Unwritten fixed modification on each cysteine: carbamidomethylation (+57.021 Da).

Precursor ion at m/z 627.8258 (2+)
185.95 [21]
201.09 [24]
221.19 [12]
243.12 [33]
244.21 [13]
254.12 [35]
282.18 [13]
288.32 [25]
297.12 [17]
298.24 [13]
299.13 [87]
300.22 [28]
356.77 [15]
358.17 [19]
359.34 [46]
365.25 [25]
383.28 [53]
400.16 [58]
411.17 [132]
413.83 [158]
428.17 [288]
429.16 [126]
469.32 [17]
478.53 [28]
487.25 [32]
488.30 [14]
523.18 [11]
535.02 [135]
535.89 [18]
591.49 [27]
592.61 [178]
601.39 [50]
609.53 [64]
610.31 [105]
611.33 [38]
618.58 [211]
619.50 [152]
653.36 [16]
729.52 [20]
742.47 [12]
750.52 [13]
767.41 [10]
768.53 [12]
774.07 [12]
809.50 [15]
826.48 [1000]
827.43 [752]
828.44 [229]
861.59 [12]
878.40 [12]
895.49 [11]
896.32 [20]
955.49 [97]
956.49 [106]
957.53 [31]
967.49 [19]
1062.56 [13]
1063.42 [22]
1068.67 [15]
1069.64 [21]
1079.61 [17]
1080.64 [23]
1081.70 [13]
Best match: AN[+0.9840]LEPQNQALR
Probability correct: 0.60
Lower-ranked matches: ANLEPQN[+0.9840]QALR [0.10]; ANLEPQ[+0.9840]NQALR [0.10]; anything else [0.20]
The peaks do not settle the modification site.
Neutral mass: 1253.637 Da
Ion assignments (top candidate):
288.32 y2
359.34 y3
365.25 y6^2
411.17 b4-H2O
413.83 y7^2
429.16 b4
478.53 y8^2
487.25 y4
488.30 y4 13C
535.02 y9^2
592.61 y10^2
601.39 y5
618.58 p-H2O^2
826.48 y7
955.49 y8
967.49 b9
1063.42 b10-NH3
1080.64 b10
1081.70 b10 13C

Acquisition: Species of origin: Arabidopsis thaliana. Enzyme: trypsin. Instrument of acquisition: LTQ Orbitrap Velos. Expect fragment mass errors of up to 0.5 m/z.